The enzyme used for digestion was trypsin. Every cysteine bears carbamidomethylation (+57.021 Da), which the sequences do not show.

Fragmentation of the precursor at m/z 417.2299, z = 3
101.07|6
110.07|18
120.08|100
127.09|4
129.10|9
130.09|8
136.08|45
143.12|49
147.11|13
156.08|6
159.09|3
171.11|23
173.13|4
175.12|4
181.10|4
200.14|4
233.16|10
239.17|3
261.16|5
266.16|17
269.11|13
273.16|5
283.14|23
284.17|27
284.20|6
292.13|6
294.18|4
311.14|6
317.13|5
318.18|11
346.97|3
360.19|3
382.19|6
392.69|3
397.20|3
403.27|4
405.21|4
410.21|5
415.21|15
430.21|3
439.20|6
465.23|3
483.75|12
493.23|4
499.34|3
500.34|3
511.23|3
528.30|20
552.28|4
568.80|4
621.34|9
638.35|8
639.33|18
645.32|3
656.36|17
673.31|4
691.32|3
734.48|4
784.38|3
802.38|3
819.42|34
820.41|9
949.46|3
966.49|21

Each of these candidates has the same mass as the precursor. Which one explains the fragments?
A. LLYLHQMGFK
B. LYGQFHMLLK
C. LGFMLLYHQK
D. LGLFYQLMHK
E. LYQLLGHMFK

D (LGLFYQLMHK).

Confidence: confident
Matched peaks:
- 101.07: imm. Q
- 110.07: imm. H
- 120.08: imm. F
- 129.10: y1-H2O
- 130.09: y1-NH3
- 136.08: imm. Y
- 143.12: a2
- 147.11: y1
- 171.11: b2
- 233.16: internal-LF-CO
- 261.16: internal-LF
- 266.16: y2-H2O
- 269.11: internal-MH
- 283.14: internal-FY-CO
- 284.17: y2
- 284.20: b3
- 292.13: internal-YQ
- 311.14: internal-FY
- 318.18: internal-GLF
- 382.19: internal-LMH
- 397.20: y3-H2O
- 405.21: internal-YQL
- 410.21: y6^2+
- 415.21: y3
- 439.20: internal-FYQ
- 483.75: y7^2+
- 528.30: y4
- 552.28: internal-LFYQ
- 568.80: y9^2+
- 639.33: y5-NH3
- 656.36: y5
- 802.38: y6-NH3
- 819.42: y6
- 949.46: y7-NH3
- 966.49: y7